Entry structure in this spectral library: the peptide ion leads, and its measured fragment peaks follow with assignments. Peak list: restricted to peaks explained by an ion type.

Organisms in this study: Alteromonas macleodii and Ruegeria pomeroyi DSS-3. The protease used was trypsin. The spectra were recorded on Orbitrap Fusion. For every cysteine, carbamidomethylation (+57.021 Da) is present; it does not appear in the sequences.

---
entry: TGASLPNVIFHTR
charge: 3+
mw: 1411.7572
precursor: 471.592
mz_array: [158.094, 159.076, 173.128, 175.119, 186.123, 201.123, 207.113, 212.103, 214.119, 216.097, 230.113, 276.165, 285.133, 299.134, 311.171, 317.144, 337.189, 396.199, 412.218, 413.227, 424.254, 430.233, 443.745, 483.762, 492.273, 543.261, 560.293, 656.359, 673.375, 772.442, 886.490, 966.515, 983.540]
intensity_array: [64, 999, 302, 503, 149, 145, 169, 852, 50, 169, 180, 159, 110, 153, 571, 72, 52, 50, 121, 283, 123, 60, 56, 125, 618, 63, 938, 49, 832, 422, 384, 50, 842]
assignment: ["y1-NH3", "b2", "SL-CO internal", "y1", "NV-CO internal", "SL internal", "y3^2", "b3-H2O", "NV internal", "GAS internal", "b3", "y2", "FH internal", "b4-H2O", "PNV internal", "b4", "y5^2", "y3-NH3", "b5-H2O", "y3", "LPNV internal", "b5", "y7^2", "y8-NH3^2", "y8^2", "y4-NH3", "y4", "y12^2", "y5", "y6", "y7", "y8-NH3", "y8"]
Assignment confidence: 0.99

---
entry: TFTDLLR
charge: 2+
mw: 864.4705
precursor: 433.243
mz_array: [158.093, 175.118, 201.122, 217.081, 221.128, 229.118, 249.122, 271.175, 288.202, 330.164, 342.200, 373.712, 401.286, 516.311, 617.359, 746.414, 764.428]
intensity_array: [61, 292, 44, 23, 999, 12, 112, 74, 55, 78, 15, 51, 314, 147, 738, 38, 60]
assignment: ["y1-NH3", "y1", "DL-CO internal", "TD internal", "a2", "DL internal", "b2", "y2-NH3", "y2", "TDL internal", "DLL internal", "y6-H2O^2", "y3", "y4", "y5", "y6-H2O", "y6"]
Assignment confidence: 0.99

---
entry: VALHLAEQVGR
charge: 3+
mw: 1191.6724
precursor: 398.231
mz_array: [158.092, 171.113, 175.119, 215.114, 232.140, 322.186, 331.209, 364.234, 421.257, 435.272, 442.240, 446.736, 455.248, 459.264, 534.347, 547.314, 588.312, 605.377, 642.317, 659.345, 755.402, 772.432, 909.493]
intensity_array: [217, 202, 785, 162, 518, 914, 505, 182, 172, 216, 356, 174, 518, 294, 93, 110, 278, 127, 147, 999, 128, 904, 70]
assignment: ["y1-NH3", "b2", "y1", "y2-NH3", "y2", "ALH internal", "y3", "LHL internal", "b4", "ALHL internal", "y4-NH3", "y8-NH3^2", "y8^2", "y4", "b5", "y10^2", "y5", "b6", "y6-NH3", "y6", "y7-NH3", "y7", "y8"]
Assignment confidence: 0.99

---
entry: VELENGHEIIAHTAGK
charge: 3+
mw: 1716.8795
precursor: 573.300
mz_array: [186.123, 195.088, 201.123, 204.134, 209.103, 215.139, 225.123, 229.118, 239.114, 243.133, 267.108, 275.171, 309.130, 310.151, 324.129, 342.202, 358.211, 376.218, 495.267, 513.276, 538.795, 566.303, 567.304, 584.314, 615.323, 615.816, 624.327, 679.390, 679.843, 688.847, 697.398, 736.383, 736.880, 745.390, 800.905, 801.407, 809.911, 921.519, 939.524, 1076.580, 1133.604, 1247.646]
intensity_array: [54, 49, 999, 184, 38, 177, 38, 740, 67, 112, 54, 241, 41, 44, 45, 29, 32, 275, 68, 173, 104, 42, 79, 237, 29, 59, 182, 33, 138, 128, 175, 101, 114, 426, 110, 133, 157, 55, 182, 56, 49, 32]
assignment: ["y2-H2O", "GH internal", "a2", "y2", "AH internal", "EL-CO internal", "EL-H2O internal", "b2", "HT internal", "EL internal", "HE internal", "y3", "NGH internal", "AHT internal", "GHE internal", "b3", "y4-H2O", "y4", "y5-H2O", "y5", "y10^2", "y6-H2O", "y11^2", "y6", "y12-H2O^2", "y12-NH3^2", "y12^2", "y7-H2O", "y13-H2O^2", "y13^2", "y7", "y14-H2O^2", "y14-NH3^2", "y14^2", "y15-H2O^2", "y15-H2O^2 M+1", "y15^2", "y9-H2O", "y9", "y10", "y11", "y12"]
Assignment confidence: 0.99

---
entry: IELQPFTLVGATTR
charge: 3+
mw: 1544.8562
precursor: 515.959
mz_array: [175.119, 215.139, 225.123, 228.134, 243.133, 244.133, 259.138, 328.165, 329.181, 346.174, 356.216, 360.190, 371.192, 377.213, 448.250, 459.259, 484.276, 505.273, 604.339, 717.430, 811.440, 812.424, 818.472]
intensity_array: [284, 277, 29, 69, 281, 46, 36, 375, 204, 250, 44, 56, 35, 60, 107, 56, 177, 999, 500, 208, 122, 42, 115]
assignment: ["y1", "a2", "b2-H2O", "VGA internal", "b2", "y5-H2O^2", "y2-NH3", "PFT-H2O internal", "VGAT internal", "PFT internal", "b3", "y3-NH3", "ELQ internal", "y3", "y4", "PFTL internal", "b4", "y5", "y6", "y7", "b7-H2O", "b7-NH3", "y8"]
Assignment confidence: 0.99